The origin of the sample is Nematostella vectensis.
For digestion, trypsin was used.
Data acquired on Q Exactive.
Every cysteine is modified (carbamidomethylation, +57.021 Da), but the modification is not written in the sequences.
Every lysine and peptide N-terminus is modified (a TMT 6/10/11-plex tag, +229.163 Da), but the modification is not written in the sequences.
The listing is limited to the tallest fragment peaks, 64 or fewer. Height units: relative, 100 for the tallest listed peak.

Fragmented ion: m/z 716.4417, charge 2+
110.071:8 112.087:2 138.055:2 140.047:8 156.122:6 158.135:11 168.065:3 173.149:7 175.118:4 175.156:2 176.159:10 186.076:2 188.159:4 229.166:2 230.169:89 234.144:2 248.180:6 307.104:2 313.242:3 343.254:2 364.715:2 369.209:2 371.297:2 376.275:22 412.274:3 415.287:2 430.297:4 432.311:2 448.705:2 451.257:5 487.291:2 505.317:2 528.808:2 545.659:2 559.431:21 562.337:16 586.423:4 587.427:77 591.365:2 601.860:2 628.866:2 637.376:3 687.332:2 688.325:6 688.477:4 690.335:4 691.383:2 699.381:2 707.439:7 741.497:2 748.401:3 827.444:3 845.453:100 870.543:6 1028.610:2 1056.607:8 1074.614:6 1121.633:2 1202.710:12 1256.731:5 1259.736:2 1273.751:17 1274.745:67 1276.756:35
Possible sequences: {"KPGEGEK": "99%"}
Modified residues: only the fixed ones
Formula: C55[13C]12H113N12[15N]3O18
Monoisotopic mass: 1430.8702 Da
Explained intensity: 56%
Bonds covered: 6 of 6
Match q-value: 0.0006
Observed mass: 1430.869 Da
Residues the ladder does not order: none
Interpreted peaks:
  230.169 tag ion
  376.275 y1
  505.317 y2
  528.808 b6^2
  559.431 a1
  562.337 y3
  587.427 b1
  691.383 y4
  707.439 prec-H2O^2
  741.497 b3
  748.401 y5
  827.444 y6-H2O
  845.453 y6
  870.543 b4
  1028.610 a6
  1056.607 b6